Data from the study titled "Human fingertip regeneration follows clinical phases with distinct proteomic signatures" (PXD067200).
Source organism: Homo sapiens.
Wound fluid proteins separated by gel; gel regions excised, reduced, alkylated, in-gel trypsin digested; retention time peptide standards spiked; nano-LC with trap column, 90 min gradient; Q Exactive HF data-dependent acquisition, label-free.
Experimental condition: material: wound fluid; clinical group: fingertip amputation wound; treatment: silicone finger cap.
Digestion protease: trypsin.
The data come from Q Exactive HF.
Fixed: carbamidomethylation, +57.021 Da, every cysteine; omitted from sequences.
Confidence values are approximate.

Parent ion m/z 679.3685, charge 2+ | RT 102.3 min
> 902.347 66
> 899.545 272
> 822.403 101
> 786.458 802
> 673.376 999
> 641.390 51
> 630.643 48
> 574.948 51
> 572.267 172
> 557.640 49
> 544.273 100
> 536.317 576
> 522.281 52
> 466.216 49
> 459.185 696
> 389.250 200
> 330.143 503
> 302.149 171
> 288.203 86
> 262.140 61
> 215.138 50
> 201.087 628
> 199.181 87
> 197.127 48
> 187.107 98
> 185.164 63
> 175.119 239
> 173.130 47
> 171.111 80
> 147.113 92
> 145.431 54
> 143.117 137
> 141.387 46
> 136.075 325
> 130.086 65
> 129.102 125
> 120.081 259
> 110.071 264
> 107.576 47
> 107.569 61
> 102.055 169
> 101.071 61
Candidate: (pyro)-QFAEILHFTLR (firm, 99%)
Elemental formula: C65H96N16O16; Precursor mass error: +2.5 ppm; Share of listed intensity explained: 78%; Backbone bonds with an ion: 8 of 10; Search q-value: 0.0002; Organism: Homo sapiens
Labelled peaks:
* 101.071 = Q immonium
* 102.055 = E immonium
* 110.071 = H immonium
* 120.081 = F immonium
* 175.119 = y1
* 197.127 = internal-TL-H2O
* 201.087 = internal-AE
* 215.138 = internal-TL
* 288.203 = y2
* 302.149 = a3
* 330.143 = b3
* 389.250 = y3
* 459.185 = b4
* 536.317 = y4
* 544.273 = a5
* 572.267 = b5
* 673.376 = y5
* 786.458 = y6
* 822.403 = b7
* 899.545 = y7